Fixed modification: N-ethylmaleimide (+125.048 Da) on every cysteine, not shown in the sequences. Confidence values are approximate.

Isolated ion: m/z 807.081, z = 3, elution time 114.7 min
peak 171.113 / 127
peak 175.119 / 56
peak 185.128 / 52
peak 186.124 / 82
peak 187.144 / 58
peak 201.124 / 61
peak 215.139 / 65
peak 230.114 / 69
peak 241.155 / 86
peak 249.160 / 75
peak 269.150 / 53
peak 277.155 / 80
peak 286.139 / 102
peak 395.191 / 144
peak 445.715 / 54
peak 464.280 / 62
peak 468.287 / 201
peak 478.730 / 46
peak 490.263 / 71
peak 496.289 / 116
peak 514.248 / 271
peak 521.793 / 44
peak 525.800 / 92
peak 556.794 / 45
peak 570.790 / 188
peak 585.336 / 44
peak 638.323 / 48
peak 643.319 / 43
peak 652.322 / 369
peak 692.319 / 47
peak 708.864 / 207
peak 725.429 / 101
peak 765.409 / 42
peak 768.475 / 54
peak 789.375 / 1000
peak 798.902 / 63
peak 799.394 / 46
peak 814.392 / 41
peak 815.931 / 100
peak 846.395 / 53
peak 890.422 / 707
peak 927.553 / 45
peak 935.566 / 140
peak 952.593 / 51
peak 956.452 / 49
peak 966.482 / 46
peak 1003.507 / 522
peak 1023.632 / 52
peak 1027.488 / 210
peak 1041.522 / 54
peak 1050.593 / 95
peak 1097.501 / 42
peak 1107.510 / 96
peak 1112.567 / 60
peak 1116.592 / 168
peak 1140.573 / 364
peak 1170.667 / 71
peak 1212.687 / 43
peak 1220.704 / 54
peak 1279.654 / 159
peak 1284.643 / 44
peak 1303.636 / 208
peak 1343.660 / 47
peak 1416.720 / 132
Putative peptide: REPLPTM[+15.9949]DAIYLITPSDESVR
How sure: firm, 99%
Molecular formula: C105H171N27O36S
Calculated mass: 2418.2101 Da
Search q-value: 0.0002
From protein: Protein ROP (Rop, Q07327)
Observed mass: 2418.221 Da
Order taken from the database: R1-L4, P5-D8, S16-D17, E18-V20
Assignments: y(1) (175.119); y(4) (490.263); y(6) (692.319); y(7) (789.375); y(7) 2+ (395.191); y(8) (890.422); y(8) 2+ (445.715); y(9) (1003.507); y(10) (1116.592); y(11) (1279.654); b(4) (496.289); b(8) (956.452); b(8) 2+ (478.730); b(9) (1027.488); b(9) 2+ (514.248); b(10) (1140.573); b(10) 2+ (570.790); b(11) (1303.636); b(11) 2+ (652.322); b(12) (1416.720); b(12) 2+ (708.864); b(13) 2+ (765.409); b(14) 2+ (815.931); b(11)-H2O 2+ (643.319); AI internal (185.128); IT-CO internal (187.144); IT internal (215.139); IY-CO internal (249.160); IY internal (277.155); TPS internal (286.139)

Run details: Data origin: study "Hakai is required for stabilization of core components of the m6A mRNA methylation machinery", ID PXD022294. The biological material was derived from Drosophila melanogaster. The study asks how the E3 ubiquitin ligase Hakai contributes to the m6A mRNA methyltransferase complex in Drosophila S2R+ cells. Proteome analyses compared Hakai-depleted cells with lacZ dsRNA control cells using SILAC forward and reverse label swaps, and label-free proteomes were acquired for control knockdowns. The sample: strain: S2R+; material: cells; silac mix: Hakai knockdown (heavy) vs lacZ control knockdown (light), forward. Proteins were proteolysed with trypsin. These are HCD spectra acquired on Q Exactive Plus.